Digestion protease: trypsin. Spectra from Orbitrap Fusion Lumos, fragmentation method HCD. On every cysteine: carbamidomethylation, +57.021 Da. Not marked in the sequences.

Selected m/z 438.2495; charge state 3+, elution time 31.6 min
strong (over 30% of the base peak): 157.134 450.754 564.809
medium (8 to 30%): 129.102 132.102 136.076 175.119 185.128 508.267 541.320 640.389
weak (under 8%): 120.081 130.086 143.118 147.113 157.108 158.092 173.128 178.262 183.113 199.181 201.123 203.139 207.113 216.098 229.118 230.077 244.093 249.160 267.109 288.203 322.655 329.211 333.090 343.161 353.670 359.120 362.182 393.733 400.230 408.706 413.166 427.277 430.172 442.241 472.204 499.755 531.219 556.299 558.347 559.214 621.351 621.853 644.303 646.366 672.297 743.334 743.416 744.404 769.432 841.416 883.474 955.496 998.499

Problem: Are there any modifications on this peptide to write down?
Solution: The answer is no.

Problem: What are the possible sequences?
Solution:
- ALLDNEVNRLR (confidence 0.99)

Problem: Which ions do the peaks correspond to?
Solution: 157.108 y1-H2O, 157.134 a2, 158.092 y1-NH3, 175.119 y1, 185.128 b2, 201.123 internal-LD-CO, 216.098 internal-NE-CO, 229.118 internal-LD, 230.077 internal-DN, 244.093 internal-NE, 288.203 y2, 329.211 y5++, 343.161 internal-LDN, 359.120 internal-DNE, 393.733 y6++, 427.277 y3-NH3, 442.241 y7-NH3++, 450.754 y7++, 472.204 internal-LDNE, 499.755 y8-NH3++, 508.267 y8++, 541.320 y4-NH3, 556.299 y9-NH3++, 558.347 y4, 564.809 y9++, 621.351 y10++, 621.853 y10++ 13C, 640.389 y5-NH3, 769.432 y6-NH3, 883.474 y7-NH3, 998.499 y8-NH3

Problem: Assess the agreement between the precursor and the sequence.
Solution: Theoretical m/z = 438.2492, thus error = +0.6 ppm.

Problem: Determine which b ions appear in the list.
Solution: b2.

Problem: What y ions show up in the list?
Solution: y1, y2, y4, y5, y6, y7, y8, y9 and y10.

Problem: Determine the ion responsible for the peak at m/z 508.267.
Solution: At m/z 508.267 the ion is y8++, which denotes the last 8 residues (DNEVNRLR), charge 2+.